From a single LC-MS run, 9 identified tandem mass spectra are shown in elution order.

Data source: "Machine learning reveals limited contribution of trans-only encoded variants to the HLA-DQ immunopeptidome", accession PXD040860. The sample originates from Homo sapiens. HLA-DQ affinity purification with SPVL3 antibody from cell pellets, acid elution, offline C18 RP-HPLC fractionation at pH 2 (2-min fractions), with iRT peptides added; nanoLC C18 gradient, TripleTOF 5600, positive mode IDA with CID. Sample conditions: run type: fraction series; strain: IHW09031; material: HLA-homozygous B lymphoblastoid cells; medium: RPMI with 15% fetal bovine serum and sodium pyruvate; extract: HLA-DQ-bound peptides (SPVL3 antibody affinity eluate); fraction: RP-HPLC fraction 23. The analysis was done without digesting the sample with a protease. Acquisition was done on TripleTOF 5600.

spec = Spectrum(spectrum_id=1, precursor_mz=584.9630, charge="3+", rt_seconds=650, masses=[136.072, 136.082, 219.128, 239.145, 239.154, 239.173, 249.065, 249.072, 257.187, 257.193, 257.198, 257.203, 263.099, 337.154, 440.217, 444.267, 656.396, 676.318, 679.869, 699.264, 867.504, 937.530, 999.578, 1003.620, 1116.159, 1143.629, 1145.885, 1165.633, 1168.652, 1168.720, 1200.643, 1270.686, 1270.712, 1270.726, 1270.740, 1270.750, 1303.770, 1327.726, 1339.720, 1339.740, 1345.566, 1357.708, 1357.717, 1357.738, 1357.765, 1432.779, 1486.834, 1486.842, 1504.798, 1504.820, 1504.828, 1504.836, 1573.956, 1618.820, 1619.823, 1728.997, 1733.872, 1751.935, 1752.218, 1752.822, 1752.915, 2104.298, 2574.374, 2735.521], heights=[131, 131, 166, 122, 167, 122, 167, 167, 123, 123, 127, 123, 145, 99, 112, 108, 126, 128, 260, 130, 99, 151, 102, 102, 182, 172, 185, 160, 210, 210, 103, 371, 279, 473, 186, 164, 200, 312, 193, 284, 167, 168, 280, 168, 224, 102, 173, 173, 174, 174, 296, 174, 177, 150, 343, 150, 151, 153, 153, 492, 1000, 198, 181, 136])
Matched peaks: 249.07 [y2], 999.58 [b9], 1270.71 [b12], 1339.74 [b13-H2O], 1357.74 [b13], 1504.82 [b14], 1619.82 [b15]
Ranking:
#1 RETGKLKGEATVSFDD, probability 0.90

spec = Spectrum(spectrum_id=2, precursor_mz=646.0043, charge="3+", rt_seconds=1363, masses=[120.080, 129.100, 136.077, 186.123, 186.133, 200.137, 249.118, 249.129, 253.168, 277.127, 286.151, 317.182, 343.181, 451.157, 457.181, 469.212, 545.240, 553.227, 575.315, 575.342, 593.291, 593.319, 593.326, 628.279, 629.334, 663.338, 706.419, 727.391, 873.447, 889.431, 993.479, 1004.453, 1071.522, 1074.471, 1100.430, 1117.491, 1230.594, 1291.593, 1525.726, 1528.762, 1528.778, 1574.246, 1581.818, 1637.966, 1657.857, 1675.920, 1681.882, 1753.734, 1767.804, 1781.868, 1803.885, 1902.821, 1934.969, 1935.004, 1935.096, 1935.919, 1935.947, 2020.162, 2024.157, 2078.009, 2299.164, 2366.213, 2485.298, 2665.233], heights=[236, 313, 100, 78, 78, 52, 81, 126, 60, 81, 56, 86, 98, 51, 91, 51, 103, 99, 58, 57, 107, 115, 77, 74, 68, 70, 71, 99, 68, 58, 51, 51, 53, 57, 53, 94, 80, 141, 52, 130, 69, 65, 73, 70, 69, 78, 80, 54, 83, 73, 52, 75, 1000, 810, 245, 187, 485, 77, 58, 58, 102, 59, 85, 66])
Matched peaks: 120.08 [immonium F], 545.24 [b5], 575.32 [y5-H2O], 593.33 [y5], 628.28 [b6-H2O], 663.34 [b12-H2O^2], 706.42 [y6], 889.43 [b8], 1117.49 [b10], 1230.59 [b11], 1528.78 [b14], 1657.86 [b15-H2O]
Ranking:
#1 GERAMTKDNNLLGKFEL, probability 0.90

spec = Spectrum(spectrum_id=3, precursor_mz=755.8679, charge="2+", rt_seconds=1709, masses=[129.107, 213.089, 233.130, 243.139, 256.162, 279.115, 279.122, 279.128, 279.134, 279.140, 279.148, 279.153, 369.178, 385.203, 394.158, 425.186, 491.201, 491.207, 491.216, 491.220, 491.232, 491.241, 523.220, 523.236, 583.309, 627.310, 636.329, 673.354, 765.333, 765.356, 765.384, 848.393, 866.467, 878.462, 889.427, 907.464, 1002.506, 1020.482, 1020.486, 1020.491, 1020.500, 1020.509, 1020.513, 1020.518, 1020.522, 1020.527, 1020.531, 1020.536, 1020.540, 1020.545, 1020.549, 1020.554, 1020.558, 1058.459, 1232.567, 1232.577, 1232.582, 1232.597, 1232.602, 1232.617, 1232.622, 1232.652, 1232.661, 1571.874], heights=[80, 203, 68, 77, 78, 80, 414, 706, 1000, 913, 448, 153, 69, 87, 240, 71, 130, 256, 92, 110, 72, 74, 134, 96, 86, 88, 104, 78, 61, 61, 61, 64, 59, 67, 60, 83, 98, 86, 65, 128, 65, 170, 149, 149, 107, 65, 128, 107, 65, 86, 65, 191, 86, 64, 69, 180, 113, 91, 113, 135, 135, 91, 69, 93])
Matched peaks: 256.16 [b3], 279.13 [y2], 385.20 [b4], 394.16 [y3], 491.22 [y4], 889.43 [b9-H2O], 1002.51 [b10-H2O], 1020.52 [b10], 1232.60 [b12]
Ranking:
#1 AALEKGCSFLPDPY, probability 0.90

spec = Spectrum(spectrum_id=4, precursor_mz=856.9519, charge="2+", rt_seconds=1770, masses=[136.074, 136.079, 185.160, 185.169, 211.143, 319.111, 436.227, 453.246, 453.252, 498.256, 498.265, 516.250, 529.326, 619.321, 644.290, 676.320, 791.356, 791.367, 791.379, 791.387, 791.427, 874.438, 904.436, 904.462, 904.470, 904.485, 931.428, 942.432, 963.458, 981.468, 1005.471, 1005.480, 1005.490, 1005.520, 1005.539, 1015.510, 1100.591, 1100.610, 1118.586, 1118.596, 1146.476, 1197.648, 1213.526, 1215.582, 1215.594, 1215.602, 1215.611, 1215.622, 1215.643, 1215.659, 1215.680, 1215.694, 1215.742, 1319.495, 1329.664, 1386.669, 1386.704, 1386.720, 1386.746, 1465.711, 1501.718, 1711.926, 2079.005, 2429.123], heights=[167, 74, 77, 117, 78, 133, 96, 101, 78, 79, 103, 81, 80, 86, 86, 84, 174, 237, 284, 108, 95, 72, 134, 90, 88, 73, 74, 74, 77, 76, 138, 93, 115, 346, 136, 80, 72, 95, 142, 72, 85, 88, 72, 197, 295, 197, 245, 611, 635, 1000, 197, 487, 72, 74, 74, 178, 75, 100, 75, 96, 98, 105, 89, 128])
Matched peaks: 498.27 [b5], 516.25 [y4], 644.29 [y5], 791.37 [y6], 791.43 [b8-H2O], 904.46 [y7], 1005.49 [y8], 1100.59 [y9-H2O], 1118.59 [y9], 1197.65 [b11], 1215.64 [y10], 1329.66 [y11], 1386.70 [y12]
Ranking:
#1 VINGNPITIFQERDP, probability 0.99

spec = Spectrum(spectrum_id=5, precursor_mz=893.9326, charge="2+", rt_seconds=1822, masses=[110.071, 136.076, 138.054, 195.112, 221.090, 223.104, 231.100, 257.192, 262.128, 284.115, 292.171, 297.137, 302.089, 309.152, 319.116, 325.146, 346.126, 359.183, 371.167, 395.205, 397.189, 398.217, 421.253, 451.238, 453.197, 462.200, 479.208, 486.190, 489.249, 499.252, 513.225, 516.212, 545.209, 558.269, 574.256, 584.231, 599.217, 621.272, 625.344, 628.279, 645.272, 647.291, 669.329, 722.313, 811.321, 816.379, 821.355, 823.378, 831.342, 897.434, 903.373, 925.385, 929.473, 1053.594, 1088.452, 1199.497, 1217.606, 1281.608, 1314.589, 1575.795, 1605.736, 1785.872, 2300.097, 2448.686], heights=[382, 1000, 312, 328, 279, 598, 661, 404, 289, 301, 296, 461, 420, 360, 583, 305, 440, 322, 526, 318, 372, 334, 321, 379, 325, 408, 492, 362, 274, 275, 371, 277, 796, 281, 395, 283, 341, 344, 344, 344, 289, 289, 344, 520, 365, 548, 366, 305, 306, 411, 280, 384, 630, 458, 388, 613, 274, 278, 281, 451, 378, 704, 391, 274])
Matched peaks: 231.10 [y2], 346.13 [y3], 816.38 [b7], 929.47 [b8]
Ranking:
#1 GETDWKVIAINVDDPD, probability 0.90

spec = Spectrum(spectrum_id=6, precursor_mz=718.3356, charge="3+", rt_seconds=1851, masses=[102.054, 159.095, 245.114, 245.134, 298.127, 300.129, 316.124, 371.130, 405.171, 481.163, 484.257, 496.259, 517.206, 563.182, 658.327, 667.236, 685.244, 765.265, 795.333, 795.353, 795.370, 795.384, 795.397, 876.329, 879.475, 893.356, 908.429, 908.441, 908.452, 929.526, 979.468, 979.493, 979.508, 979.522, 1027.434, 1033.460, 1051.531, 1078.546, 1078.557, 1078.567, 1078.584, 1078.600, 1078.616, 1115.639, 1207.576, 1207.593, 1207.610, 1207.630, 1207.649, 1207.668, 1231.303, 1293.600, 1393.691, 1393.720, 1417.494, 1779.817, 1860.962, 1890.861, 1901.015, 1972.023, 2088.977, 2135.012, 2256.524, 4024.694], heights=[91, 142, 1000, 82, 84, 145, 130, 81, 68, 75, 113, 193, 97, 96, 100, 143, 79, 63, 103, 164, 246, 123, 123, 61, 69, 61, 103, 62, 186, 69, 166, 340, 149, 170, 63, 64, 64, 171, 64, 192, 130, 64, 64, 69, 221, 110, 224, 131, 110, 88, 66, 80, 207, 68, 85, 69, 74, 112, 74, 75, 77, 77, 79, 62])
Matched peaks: 102.05 [immonium E], 245.11 [y2], 300.13 [int NGQ], 496.26 [b4], 517.21 [int WESN], 795.37 [b7], 908.45 [b8], 979.49 [b9], 1078.56 [b10], 1207.59 [b11], 1393.69 [b12], 1890.86 [b17-H2O]
Ranking:
#1 KGFYPSDIAVEWESNGQPE, probability 0.90

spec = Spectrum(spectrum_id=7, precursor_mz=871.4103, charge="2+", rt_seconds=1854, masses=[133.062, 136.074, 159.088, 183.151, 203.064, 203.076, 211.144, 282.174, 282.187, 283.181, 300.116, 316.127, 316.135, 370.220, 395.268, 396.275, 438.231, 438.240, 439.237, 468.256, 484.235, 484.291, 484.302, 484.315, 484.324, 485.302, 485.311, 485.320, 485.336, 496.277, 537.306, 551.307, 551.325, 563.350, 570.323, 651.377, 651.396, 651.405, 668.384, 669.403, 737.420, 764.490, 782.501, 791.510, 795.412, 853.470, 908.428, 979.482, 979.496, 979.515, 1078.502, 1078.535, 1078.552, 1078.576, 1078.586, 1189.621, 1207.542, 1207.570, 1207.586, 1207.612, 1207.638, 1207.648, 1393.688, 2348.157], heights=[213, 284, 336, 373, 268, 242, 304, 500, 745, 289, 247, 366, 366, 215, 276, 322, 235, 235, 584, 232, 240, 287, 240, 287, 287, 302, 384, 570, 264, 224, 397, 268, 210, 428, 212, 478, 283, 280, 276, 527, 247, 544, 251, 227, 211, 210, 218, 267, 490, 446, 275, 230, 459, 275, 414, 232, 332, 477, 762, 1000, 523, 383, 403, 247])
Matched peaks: 133.06 [y1], 136.07 [immonium Y], 203.06 [y2-NH3], 979.48 [b9], 1078.55 [b10], 1207.61 [b11], 1393.69 [b12]
Ranking:
#1 KGFYPSDIAVEWESN, probability 0.90

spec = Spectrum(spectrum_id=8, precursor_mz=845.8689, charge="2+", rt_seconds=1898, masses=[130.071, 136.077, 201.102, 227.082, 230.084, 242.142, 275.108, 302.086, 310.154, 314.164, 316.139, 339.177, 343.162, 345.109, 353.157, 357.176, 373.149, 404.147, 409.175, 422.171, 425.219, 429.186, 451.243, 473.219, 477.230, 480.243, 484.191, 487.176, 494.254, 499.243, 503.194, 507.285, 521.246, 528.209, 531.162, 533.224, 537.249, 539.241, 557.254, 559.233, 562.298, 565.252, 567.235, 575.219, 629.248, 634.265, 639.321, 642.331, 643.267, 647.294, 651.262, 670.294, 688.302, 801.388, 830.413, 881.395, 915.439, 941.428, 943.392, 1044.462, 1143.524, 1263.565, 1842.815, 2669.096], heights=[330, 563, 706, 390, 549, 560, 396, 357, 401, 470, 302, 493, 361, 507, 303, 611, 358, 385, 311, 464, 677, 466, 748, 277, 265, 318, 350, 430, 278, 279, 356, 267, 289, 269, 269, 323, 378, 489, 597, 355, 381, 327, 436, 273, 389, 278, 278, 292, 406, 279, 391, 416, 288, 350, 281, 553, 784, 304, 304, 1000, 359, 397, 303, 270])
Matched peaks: 343.16 [int NEV], 345.11 [y4-NH3], 357.18 [int LQD], 531.16 [y6-NH3], 539.24 [b5-H2O], 557.25 [b5], 629.25 [y7-H2O], 670.29 [b6-H2O], 688.30 [b6], 801.39 [b7], 915.44 [b8], 1044.46 [b9], 1143.52 [b10]
Ranking:
#1 AELQDMINEVDADGNG, probability 0.90

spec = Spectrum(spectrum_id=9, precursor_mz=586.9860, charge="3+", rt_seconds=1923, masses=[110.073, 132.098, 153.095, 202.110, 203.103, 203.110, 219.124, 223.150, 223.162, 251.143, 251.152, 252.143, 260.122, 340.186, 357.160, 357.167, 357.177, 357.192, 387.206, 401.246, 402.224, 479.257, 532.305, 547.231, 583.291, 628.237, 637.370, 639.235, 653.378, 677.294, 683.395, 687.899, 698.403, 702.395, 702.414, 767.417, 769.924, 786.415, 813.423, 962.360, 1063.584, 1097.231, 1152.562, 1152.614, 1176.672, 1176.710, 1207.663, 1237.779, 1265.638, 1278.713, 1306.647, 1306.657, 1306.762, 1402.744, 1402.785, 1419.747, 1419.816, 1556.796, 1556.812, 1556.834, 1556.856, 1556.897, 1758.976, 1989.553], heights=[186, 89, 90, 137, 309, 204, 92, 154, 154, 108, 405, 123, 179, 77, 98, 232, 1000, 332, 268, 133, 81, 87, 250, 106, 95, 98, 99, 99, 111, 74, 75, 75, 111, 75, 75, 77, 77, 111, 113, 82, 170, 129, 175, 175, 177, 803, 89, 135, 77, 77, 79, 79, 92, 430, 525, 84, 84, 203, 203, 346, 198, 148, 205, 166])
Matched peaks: 110.07 [immonium H], 203.10 [y2], 251.15 [b2], 260.12 [y3], 340.19 [int LPE], 357.18 [y4], 479.26 [b4], 532.31 [b9^2], 637.37 [b11^2], 769.92 [b14-H2O^2], 1063.58 [b9], 1176.67 [b10], 1402.79 [b12], 1556.83 [b14]
Ranking:
#1 HLVEDLSRLLPEPGPS, probability 0.99